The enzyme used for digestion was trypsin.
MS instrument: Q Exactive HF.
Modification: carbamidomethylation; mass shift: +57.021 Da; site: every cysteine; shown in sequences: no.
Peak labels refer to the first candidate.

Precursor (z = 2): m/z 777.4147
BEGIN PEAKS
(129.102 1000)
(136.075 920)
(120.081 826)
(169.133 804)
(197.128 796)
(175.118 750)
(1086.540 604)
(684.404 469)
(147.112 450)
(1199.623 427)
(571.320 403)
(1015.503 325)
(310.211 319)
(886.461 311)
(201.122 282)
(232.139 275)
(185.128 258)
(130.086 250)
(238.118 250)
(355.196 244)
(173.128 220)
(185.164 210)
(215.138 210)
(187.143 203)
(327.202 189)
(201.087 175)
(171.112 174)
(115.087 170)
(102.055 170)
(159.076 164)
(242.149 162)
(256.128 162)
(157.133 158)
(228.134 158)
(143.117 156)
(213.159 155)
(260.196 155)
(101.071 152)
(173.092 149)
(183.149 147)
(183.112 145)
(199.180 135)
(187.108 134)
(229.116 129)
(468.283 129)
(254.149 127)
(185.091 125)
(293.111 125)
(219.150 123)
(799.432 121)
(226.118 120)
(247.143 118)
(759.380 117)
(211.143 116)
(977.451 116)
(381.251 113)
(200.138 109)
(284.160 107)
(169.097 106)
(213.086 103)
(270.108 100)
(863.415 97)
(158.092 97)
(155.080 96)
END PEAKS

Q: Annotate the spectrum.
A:
m/z 175.118: y1
m/z 232.139: y2
m/z 571.320: y5
m/z 684.404: y6
m/z 799.432: y7
m/z 886.461: y8
m/z 1015.503: y9
m/z 1086.540: y10
m/z 1199.623: y11
m/z 159.076: b2
m/z 256.128: b3
m/z 355.196: b4
m/z 468.283: b5
m/z 158.092: y1-NH3
m/z 238.118: b3-H2O
m/z 228.134: a3
m/z 327.202: a4
m/z 284.160: int(SPV)
m/z 310.211: int(PVL)
m/z 381.251: int(PVLA)
m/z 102.055: imm(E)

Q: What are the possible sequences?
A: ASPVLAESDLPIEGR (secure)